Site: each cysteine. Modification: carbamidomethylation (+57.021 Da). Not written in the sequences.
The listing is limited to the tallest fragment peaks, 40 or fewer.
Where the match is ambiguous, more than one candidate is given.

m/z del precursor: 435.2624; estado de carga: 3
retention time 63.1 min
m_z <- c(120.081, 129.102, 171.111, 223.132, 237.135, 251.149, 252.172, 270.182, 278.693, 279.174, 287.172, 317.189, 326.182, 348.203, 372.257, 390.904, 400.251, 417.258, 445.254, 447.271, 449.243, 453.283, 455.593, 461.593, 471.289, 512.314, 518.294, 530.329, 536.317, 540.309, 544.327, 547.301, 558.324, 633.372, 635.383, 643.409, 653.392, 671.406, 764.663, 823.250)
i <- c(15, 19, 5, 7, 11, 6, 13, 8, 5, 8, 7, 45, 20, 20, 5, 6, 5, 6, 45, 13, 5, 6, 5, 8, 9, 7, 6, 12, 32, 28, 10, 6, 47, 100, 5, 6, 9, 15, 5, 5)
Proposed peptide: KASLASLPPLHVA
P(correct): 99%
Monoisotopic mass: 1302.7660 Da; Precursor mass error: -0.5 ppm; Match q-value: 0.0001; Protein's organism: Homo sapiens; Observed mass: 1302.765 Da; Order not fixed by the main ion series: K1-S3, P9-L10, H11-A13
Annotation: 171.111 y2-H2O; 237.135 int HV; 251.149 int LH; 287.172 b3; 317.189 y6++; 326.182 y3; 348.203 int PLH; 372.257 a4; 400.251 b4; 445.254 int PPLH; 447.271 int PLHV; 453.283 b5-H2O; 471.289 b5; 530.329 a6; 536.317 y5; 540.309 b6-H2O; 558.324 b6; 633.372 y6; 643.409 a7; 653.392 b7-H2O; 671.406 b7

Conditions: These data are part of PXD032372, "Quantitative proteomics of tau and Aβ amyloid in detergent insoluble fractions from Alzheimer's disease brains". Derived from Homo sapiens. Sample conditions: material: frontal cortex; clinical group: Alzheimer's disease. Protein digestion was performed with Lys-N. Tandem mass spectra were obtained on Orbitrap Eclipse by means of HCD fragmentation.